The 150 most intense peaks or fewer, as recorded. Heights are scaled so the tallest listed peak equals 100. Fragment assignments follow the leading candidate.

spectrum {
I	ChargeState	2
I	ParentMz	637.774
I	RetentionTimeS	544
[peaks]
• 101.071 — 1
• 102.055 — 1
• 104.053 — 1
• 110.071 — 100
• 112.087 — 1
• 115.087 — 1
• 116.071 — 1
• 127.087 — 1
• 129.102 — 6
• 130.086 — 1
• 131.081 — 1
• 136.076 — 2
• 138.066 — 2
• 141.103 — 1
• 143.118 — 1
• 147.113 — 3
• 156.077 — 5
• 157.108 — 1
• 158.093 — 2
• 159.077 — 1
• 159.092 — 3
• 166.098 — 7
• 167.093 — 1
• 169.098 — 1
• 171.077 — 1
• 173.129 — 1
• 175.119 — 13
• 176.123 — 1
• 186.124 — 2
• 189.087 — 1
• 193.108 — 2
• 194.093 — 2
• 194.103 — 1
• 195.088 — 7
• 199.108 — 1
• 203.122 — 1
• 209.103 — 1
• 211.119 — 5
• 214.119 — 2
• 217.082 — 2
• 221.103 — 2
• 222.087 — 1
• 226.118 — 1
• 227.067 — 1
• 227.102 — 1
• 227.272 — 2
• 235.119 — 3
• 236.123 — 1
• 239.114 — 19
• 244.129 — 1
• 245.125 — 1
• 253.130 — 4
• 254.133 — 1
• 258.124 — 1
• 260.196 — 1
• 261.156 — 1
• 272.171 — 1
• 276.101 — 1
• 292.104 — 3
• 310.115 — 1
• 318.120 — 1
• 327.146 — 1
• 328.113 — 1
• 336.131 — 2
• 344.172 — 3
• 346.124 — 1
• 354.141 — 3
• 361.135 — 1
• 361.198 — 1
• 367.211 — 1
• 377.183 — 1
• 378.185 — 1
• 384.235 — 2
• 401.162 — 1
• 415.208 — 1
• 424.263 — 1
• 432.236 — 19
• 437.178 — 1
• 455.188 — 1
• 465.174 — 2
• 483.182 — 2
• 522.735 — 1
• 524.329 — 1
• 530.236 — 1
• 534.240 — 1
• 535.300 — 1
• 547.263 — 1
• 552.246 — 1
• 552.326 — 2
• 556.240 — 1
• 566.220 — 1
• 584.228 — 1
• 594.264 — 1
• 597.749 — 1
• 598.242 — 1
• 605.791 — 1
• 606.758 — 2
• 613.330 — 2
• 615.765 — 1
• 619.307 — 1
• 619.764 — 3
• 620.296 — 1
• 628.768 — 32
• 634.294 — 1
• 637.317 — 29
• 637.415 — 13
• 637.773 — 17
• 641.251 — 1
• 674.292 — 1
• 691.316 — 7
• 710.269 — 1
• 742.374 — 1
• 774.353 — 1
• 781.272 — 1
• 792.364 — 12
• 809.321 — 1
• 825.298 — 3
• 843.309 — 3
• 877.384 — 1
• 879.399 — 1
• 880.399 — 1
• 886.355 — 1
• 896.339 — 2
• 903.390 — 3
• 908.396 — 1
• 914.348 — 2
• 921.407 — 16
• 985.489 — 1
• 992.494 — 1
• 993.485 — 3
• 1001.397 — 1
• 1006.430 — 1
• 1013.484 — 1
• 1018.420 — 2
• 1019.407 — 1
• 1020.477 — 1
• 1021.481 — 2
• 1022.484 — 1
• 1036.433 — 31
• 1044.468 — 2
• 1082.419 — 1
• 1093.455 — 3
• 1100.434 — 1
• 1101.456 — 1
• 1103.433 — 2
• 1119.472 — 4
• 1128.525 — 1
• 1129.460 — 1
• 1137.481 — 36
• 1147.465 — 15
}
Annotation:
175.119: y1+
361.198: y2+
432.236: y3+
547.263: y4+
634.294: y5+
691.316: y6+
792.364: y7+
921.407: y8+
1036.433: y9+
1137.481: y10+
239.114: b2+
354.141: b3+
483.182: b4+
584.228: b5+
641.251: b6+
843.309: b8+
914.348: b9+
1100.434: b10+
157.108: y1-H2O+
158.093: y1-NH3+
344.172: y2-NH3+
415.208: y3-NH3+
530.236: y4-NH3+
674.292: y6-NH3+
774.353: y7-H2O+
903.390: y8-H2O+
1018.420: y9-H2O+
1019.407: y9-NH3+
1119.472: y10-H2O+
221.103: b2-H2O+
336.131: b3-H2O+
465.174: b4-H2O+
566.220: b5-H2O+
710.269: b7-H2O+
825.298: b8-H2O+
896.339: b9-H2O+
1082.419: b10-H2O+
211.119: a2+
455.188: a4+
556.240: a5+
886.355: a9+
628.768: parent-H2O++
637.773: parent++
131.081: internal-TG-CO
159.077: internal-TG
189.087: internal-TD-CO
217.082: internal-TD
258.124: internal-AW
328.113: internal-TDE-H2O
346.124: internal-TDE
361.135: internal-TGSD
102.055: imm. E
110.071: imm. H
112.087: imm. R-NH3
159.092: imm. W
176.123: y1+ iso1
Possible sequences: {"HTDETGSDAWR": "99%"}
Molecular formula: C52H75N17O21
Share of listed intensity explained: 67%
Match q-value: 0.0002
Measured neutral mass: 1273.533 Da
Specificity: one end was not made by the enzyme

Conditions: Protein cleavage by trypsin. The technique used to fragment the peptides was HCD.